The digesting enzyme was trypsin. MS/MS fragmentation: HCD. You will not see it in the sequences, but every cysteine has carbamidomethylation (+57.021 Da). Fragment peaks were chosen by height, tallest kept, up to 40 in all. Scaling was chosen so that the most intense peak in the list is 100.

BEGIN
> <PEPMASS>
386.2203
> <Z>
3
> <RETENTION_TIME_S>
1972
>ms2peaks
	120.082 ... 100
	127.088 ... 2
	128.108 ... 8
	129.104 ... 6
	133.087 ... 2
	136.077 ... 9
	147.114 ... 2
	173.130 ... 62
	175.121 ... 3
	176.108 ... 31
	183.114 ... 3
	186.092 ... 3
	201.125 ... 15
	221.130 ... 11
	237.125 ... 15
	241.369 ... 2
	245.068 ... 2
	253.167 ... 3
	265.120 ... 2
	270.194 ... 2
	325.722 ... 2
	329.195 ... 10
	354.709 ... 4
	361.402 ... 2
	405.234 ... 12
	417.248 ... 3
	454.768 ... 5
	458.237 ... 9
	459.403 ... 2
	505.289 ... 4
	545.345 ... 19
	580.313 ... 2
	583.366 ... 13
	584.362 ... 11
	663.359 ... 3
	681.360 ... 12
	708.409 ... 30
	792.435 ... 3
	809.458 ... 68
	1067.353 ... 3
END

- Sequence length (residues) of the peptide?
  Residues: 9.

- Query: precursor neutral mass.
  The calculation (m/z − 1.00728) × 3 returns 1155.639 Da.

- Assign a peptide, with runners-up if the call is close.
  FTVTYLREK
Match probability: 99%
Not ruled out: none close

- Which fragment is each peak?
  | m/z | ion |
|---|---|
| 147.114 | y(1) |
| 545.345 | y(4) |
| 708.409 | y(5) |
| 354.709 | y(5)++ |
| 809.458 | y(6) |
| 405.234 | y(6)++ |
| 454.768 | y(7)++ |
| 505.289 | y(8)++ |
| 129.104 | y(1)-H2O |
| 792.435 | y(6)-NH3 |
| 221.130 | a(2) |
| 173.130 | int TV-CO |
| 183.114 | int TV-H2O |
| 201.125 | int TV |
| 237.125 | int TY-CO |
| 265.120 | int TY |
| 270.194 | int LR |
| 120.082 | Imm-F |
| 136.077 | Imm-Y |